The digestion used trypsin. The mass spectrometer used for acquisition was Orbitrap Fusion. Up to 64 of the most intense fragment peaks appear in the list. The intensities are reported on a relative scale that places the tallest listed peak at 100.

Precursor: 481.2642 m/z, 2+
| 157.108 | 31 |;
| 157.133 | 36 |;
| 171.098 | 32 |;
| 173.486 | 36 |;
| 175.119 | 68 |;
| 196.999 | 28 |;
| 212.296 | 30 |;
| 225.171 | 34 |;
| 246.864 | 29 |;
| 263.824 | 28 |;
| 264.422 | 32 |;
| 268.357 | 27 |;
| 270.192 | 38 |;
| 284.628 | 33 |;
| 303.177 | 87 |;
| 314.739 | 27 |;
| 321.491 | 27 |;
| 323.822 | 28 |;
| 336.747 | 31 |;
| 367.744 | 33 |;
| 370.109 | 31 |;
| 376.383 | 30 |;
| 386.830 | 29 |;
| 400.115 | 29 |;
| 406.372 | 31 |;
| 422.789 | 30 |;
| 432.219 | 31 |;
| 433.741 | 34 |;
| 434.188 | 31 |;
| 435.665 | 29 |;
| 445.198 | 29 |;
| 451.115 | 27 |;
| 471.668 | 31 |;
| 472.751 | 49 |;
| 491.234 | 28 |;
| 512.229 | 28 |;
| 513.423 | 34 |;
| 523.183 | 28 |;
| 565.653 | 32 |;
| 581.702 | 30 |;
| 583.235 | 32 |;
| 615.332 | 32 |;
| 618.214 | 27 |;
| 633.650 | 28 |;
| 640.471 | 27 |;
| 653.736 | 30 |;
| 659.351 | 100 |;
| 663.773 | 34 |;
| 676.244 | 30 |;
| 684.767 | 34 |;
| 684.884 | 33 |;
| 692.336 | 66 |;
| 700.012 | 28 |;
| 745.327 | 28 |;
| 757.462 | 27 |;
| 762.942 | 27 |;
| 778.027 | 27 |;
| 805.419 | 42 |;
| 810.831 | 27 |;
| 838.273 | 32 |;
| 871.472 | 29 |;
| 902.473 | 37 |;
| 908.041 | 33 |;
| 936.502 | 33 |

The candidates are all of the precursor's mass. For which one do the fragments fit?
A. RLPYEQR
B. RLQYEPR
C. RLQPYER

A
b and y ion matches: 7 for A, 4 for B and 4 for C.

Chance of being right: 98%
Peak identities: 659.351: b5, 303.177: y2, 175.119: y1, 692.336: y5, 472.751: prec-17^2, 805.419: y6, 270.192: b2, 157.108: y1-18, 432.219: y3